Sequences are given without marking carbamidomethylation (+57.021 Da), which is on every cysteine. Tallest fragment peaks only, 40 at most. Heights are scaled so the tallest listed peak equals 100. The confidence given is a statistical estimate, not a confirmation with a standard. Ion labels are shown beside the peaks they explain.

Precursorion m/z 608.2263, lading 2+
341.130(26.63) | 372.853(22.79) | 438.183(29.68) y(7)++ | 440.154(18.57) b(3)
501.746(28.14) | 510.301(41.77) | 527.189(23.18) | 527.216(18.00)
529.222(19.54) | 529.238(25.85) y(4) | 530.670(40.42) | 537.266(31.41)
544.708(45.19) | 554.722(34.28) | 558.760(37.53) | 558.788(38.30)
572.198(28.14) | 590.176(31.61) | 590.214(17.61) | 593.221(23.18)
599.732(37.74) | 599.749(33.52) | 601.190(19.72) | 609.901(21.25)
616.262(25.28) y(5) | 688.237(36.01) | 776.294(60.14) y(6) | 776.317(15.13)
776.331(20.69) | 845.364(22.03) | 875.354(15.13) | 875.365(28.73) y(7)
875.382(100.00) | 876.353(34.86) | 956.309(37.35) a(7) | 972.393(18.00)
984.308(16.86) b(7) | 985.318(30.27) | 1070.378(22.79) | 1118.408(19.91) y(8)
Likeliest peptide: PY(ph)VCSHCGR [0.99]
Mods: phosphorylation on Y2 | Chemical formula: C46H71N16O17PS2 | Calculated mass: 1214.4362 Da | Error: +1.5 ppm | Share of listed intensity explained: 22% | Bond coverage: 6 of 8 | Protein match: Zinc finger protein 589 (ZNF589, Q86UQ0) | Location: 303-311 | Taxon: Homo sapiens | Neutral mass: 1214.438 Da

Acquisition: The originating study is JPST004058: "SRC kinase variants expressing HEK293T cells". Source species: Homo sapiens. enzyme=trypsin.